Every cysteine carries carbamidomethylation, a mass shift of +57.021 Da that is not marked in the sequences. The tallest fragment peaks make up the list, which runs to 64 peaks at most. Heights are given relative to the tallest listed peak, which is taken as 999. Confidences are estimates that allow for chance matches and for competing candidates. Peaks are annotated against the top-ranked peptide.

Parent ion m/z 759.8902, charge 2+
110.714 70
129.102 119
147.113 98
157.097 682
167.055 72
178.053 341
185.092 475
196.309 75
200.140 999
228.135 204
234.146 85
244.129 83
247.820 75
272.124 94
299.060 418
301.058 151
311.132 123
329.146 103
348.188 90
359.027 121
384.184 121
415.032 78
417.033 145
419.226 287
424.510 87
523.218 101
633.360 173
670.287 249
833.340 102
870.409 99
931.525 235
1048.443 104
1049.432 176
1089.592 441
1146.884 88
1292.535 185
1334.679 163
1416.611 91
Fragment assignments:
ion	m/z
y1 +K	147.113
y2 +S	234.146
y3 +N	348.188
y4 +A	419.226
y6 +TI	633.360
y9 +ANL	931.525
y11 +GT	1089.592
y14 +SGT	1334.679
b2 +(+26)-SA	185.092
b3 +S	272.124
b4 +G	329.146
y1-H2O	129.102
b4-H2O	311.132
a2	157.097
a3	244.129
NL-CO internal	200.140
NL internal	228.135
Leading candidate: (+26)-SASGTGTANLTIANSK
Estimated confidence: 0.70

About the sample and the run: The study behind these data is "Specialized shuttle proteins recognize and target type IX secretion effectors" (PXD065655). Origin (species): Flavobacterium johnsoniae. Sample conditions: strain: CJ1827 (streptomycin-resistant derivative of ATCC 17061); material: cell lysate; medium: Casitone Yeast Extract (CYE); extract: anti-GFP co-immunoprecipitation after DSSO cross-linking. Protein digestion was performed with trypsin. The instrument was Q Exactive Plus. Fragment m/z values are singly charged equivalents where a charge could be assigned, and as recorded otherwise.